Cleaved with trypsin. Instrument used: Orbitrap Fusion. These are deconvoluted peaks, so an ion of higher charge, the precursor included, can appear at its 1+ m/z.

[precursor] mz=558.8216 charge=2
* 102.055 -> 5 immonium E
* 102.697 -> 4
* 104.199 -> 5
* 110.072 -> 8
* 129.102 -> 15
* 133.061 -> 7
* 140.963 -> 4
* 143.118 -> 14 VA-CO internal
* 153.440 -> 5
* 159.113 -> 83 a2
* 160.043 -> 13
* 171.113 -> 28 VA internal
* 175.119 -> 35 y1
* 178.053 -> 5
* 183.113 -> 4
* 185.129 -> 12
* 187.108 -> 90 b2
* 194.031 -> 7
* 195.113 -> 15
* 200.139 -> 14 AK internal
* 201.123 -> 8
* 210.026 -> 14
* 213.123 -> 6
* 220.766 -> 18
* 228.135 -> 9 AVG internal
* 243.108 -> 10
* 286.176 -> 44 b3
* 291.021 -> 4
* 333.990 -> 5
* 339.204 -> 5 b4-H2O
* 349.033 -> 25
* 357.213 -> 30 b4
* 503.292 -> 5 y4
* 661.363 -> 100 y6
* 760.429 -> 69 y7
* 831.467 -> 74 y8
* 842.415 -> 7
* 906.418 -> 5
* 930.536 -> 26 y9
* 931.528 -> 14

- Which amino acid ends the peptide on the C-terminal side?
  That is arginine (R).

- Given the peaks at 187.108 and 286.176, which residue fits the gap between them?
  Between the peaks lies a gap of 99.068, matching valine (V), for which the residue mass is 99.068.

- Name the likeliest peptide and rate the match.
  SVVAVGTEAKR (prob. 99%)

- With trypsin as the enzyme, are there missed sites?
  Cleavage was missed after K10, for a total of 1.

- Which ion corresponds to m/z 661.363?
  The identity of the m/z 661.363 peak is y6: the last 6 residues (GTEAKR), charge 1+.

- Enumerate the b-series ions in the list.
  b2, b3 and b4.

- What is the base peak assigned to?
  m/z 661.363: y6, the last 6 residues (GTEAKR), charge 1+.